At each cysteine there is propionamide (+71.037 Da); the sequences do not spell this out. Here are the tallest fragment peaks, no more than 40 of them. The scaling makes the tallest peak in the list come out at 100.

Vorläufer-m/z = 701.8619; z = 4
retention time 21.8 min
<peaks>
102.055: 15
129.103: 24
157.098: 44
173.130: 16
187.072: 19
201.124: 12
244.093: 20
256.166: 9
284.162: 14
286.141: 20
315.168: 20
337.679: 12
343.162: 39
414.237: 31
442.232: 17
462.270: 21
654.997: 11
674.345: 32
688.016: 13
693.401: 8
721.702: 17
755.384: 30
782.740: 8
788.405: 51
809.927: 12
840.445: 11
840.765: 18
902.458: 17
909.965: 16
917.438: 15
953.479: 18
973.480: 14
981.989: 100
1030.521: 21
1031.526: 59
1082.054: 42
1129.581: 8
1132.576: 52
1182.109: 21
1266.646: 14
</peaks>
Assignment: VGEGVVTTVGSAESHKHVLENPDSISR 99%
Calculated mass: 2803.4100 Da | Intensity explained: 89% | Bonds covered: 18 of 26 | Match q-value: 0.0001 | Residues whose order the peaks leave open: A12-E13, S14-K16, E20-N21, P22-D23, S24-R27
Matched peaks:
<peaks>
102.055: 15 [Imm-E]
129.103: 24 [a2]
157.098: 44 [b2]
173.130: 16 [VT-CO internal]
187.072: 19 [GE internal]
201.124: 12 [VT internal]
244.093: 20 [EN internal]
256.166: 9 [GVV internal]
284.162: 14 [unknown]
286.141: 20 [b3]
315.168: 20 [a4]
337.679: 12 [y6^2]
343.162: 39 [b4]
414.237: 31 [a5]
442.232: 17 [b5]
462.270: 21 [y4]
654.997: 11 [y18^3]
674.345: 32 [y6]
688.016: 13 [y19^3]
693.401: 8 [unknown]
721.702: 17 [y20^3]
755.384: 30 [y21^3]
782.740: 8 [unknown]
788.405: 51 [unknown]
809.927: 12 [y14^2]
840.445: 11 [y24^3]
840.765: 18 [unknown]
902.458: 17 [y26^3]
909.965: 16 [y16^2]
917.438: 15 [y8]
953.479: 18 [y17^2]
973.480: 14 [y18-NH3^2]
981.989: 100 [y18^2]
1030.521: 21 [y9]
1031.526: 59 [y19^2]
1082.054: 42 [y20^2]
1129.581: 8 [y10]
1132.576: 52 [y21^2]
1182.109: 21 [y22^2]
1266.646: 14 [y11]
</peaks>

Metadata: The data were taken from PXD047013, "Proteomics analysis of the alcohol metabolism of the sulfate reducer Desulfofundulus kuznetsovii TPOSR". Sample origin: Desulfofundulus sp. TPOSR. Recorded for this sample: strain: TPOSR (DSM 110707); genome: GCF_011393055.1; material: cells; treatment: lactate (20 mM) as electron donor; time: mid-exponential phase. Digestion enzyme: trypsin. These are HCD spectra acquired on Orbitrap Exploris 480.